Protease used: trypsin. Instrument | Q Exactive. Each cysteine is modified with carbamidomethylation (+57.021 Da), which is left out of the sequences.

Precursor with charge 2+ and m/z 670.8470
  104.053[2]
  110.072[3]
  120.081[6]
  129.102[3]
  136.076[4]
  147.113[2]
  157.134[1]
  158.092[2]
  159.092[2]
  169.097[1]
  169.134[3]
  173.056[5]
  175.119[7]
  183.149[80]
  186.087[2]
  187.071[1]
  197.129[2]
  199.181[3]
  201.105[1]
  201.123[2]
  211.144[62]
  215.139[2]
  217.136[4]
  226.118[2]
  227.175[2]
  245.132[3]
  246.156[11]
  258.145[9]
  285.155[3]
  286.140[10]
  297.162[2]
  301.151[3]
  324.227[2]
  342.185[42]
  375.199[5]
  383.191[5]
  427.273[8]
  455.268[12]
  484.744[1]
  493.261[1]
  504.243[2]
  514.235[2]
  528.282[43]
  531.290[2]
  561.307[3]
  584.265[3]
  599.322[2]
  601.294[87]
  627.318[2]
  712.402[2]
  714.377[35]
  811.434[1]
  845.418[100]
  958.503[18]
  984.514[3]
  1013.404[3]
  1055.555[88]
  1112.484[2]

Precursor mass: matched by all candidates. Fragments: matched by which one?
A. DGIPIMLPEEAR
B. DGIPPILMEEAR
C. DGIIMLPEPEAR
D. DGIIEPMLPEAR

The peptide is DGIPIMLPEEAR (A). The b and y ion matches total 14 for A, 10 for B, 9 for C and 7 for D.

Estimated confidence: 0.99
Peaks accounted for:
imm M: 104.05
y(1)-NH3: 158.09
b(2): 173.06
y(1): 175.12
IP-CO internal: 183.15
IP internal: 211.14
IM-CO internal: 217.14
IM internal: 245.13
y(2): 246.16
a(3): 258.15
b(3): 286.14
IPI internal: 324.23
PIM internal: 342.19
y(3): 375.20
b(4): 383.19
IPIM internal: 455.27
y(4): 504.24
y(9)++: 528.28
y(5)-NH3: 584.27
a(6): 599.32
y(5): 601.29
b(6): 627.32
y(6): 714.38
y(7): 845.42
y(8): 958.50
y(9): 1055.56